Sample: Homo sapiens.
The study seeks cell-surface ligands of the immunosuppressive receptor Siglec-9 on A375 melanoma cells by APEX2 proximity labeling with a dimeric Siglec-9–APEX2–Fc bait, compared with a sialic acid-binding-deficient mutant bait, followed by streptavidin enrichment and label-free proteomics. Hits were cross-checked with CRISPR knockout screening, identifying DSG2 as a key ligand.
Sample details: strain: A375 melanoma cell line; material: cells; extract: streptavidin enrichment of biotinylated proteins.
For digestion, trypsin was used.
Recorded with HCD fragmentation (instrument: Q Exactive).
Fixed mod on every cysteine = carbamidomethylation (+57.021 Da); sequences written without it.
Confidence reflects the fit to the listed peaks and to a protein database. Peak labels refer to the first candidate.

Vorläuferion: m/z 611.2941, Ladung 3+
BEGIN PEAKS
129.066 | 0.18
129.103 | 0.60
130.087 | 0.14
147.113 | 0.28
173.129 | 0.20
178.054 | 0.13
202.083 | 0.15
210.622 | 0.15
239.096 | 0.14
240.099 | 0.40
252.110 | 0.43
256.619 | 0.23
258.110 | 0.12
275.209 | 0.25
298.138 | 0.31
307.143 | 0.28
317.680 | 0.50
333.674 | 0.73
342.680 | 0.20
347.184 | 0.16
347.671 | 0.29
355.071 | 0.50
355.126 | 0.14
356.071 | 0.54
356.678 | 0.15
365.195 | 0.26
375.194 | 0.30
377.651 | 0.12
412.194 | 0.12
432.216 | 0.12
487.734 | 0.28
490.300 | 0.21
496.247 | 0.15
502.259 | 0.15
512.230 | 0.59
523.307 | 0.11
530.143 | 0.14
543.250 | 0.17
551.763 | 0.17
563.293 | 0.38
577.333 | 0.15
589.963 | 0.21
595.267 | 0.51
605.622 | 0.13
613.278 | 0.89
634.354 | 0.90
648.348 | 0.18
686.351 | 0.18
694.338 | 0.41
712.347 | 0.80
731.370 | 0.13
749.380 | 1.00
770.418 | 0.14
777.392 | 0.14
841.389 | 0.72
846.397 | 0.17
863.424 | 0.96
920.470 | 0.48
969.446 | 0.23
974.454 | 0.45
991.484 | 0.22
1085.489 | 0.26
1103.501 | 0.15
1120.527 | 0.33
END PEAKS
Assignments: y1 +K = 147.113 | y2 +K = 275.209 | y4 +SQ = 490.300 | y5 +S = 577.333 | y6 +G = 634.354 | y6²⁺ = 317.680 | y7 +N[Deamidated] = 749.380 | y7²⁺ = 375.194 | y8 +N = 863.424 | y8²⁺ = 432.216 | y9 +Q = 991.484 | y9²⁺ = 496.247 | y10 +E = 1120.527 | b2 +HN = 252.110 | b3 +L = 365.195 | b4 +M[Oxidation] = 512.230 | b4²⁺ = 256.619 | b5 +T = 613.278 | b5²⁺ = 307.143 | b6 +V = 712.347 | b6²⁺ = 356.678 | b7 +E = 841.389 | b8 +Q = 969.446 | y1-H2O = 129.103 | y1-NH3 = 130.087 | y7-H2O = 731.370 | y8-NH3 = 846.397 | y9-NH3 = 974.454 | y9-NH3²⁺ = 487.734 | y10-NH3 = 1103.501 | y10-H2O²⁺ = 551.763 | b3-H2O = 347.184 | b5-H2O = 595.267 | b5-H2O²⁺ = 298.138 | b6-CH4SO = 648.348 | b6-H2O = 694.338 | b6-H2O²⁺ = 347.671 | b7-CH4SO = 777.392 | b7-H2O²⁺ = 412.194 | precursor-CH4SO³⁺ = 589.963 | precursor-NH3³⁺ = 605.622 | EQ-H2O internal = 240.099 | EQ internal = 258.110
Leading candidate: HNLM[Oxidation]TVEQNN[Deamidated]GSSQKK
Confidence: confident
Mods: oxidation on M4 and deamidation on N10
Precursor error: +4.1 ppm
Species: Homo sapiens